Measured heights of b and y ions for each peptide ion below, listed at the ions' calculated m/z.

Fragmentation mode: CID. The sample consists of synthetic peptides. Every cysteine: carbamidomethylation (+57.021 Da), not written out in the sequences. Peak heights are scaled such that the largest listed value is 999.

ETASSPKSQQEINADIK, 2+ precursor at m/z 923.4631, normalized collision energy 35
260.197	125	y2
375.224	125	y3
389.167	31	b4
394.693	31	b8(2+)
446.261	94	y4
458.722	94	b9(2+)
476.199	62	b5
560.304	406	y5
637.341	62	y11(2+)
643.815	62	b12(2+)
673.388	312	y6
685.867	718	y12(2+)
700.836	62	b13(2+)
701.346	156	b7
729.383	312	y13(2+)
736.355	94	b14(2+)
772.899	156	y14(2+)
788.378	62	b8
793.868	94	b15(2+)
802.430	156	y7
808.418	250	y15(2+)
850.410	187	b16(2+)
858.942	250	y16(2+)
916.437	219	b9
930.489	62	y8
1044.496	125	b10
1058.548	94	y9
1145.580	687	y10
1173.538	250	b11
1273.675	94	y11
1286.622	437	b12
1370.727	718	y12
1400.665	94	b13
1457.759	156	y13
1471.702	94	b14
1544.792	62	y14
1586.729	999	b15
1699.813	94	b16

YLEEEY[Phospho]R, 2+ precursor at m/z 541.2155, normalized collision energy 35
175.119	50	y1
277.155	829	b2
403.142	100	y5(2+)
406.197	340	b3
418.149	270	y2
459.684	160	y6(2+)
535.240	40	b4
547.191	130	y3
664.282	90	b5
676.234	350	y4
805.276	999	y5
907.312	30	b6
918.360	120	y6

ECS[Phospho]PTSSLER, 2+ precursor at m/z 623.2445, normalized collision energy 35
175.119	30	y1
290.081	50	b2
304.162	410	y2
346.682	10	y6(2+)
395.209	50	y7(2+)
417.246	340	y3
457.079	50	b3
478.708	70	y8(2+)
504.278	979	y4
554.132	20	b4
558.723	50	y9(2+)
591.310	999	y5
655.179	20	b5
692.357	80	y6
742.211	20	b6
789.410	440	y7
829.243	10	b7
956.408	190	y8
1071.370	20	b9

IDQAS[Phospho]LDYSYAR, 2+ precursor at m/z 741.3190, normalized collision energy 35
229.118	120	b2
246.156	140	y2
357.177	350	b3
409.219	370	y3
428.214	250	b4
496.251	889	y4
527.716	40	y8(2+)
563.234	20	y9(2+)
595.212	370	b5
627.264	519	y10(2+)
659.315	839	y5
684.777	370	y11(2+)
708.296	190	b6
774.342	999	y6
823.323	340	b7
887.426	300	y7
986.387	50	b8
1054.424	689	y8
1073.419	20	b9
1125.461	330	y9
1236.482	40	b10
1253.520	10	y10
1307.519	60	b11

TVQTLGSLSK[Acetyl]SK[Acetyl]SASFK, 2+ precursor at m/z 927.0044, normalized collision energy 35
294.181	50	y2
329.182	10	b3
381.213	210	y3
430.230	40	b4
452.250	130	y4
527.282	10	y9(2+)
539.282	340	y5
543.314	90	b5
583.824	20	y10(2+)
600.335	40	b6
655.851	10	y12(2+)
687.367	40	b7
709.388	240	y6
712.393	20	y13(2+)
736.901	10	b14(2+)
762.917	50	y14(2+)
780.417	20	b15(2+)
796.420	639	y7
800.451	160	b8
826.946	440	y15(2+)
853.952	20	b16(2+)
876.481	20	y16(2+)
887.483	100	b9
966.525	290	y8
1053.557	899	y9
1057.589	130	b10
1144.621	90	b11
1166.642	190	y10
1253.674	300	y11
1310.695	999	y12
1314.726	150	b12
1401.758	100	b13
1423.779	110	y13
1472.796	160	b14
1524.827	90	y14
1559.828	110	b15
1652.885	10	y15
1706.896	50	b16

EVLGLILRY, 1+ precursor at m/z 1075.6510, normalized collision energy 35
338.182	30	y2
342.202	30	b3
399.224	40	b4
451.266	40	y3
512.308	140	b5
564.350	20	y4
625.392	160	b6
677.434	30	y5
734.456	70	y6
738.476	50	b7
847.540	50	y7
894.577	999	b8
946.608	669	y8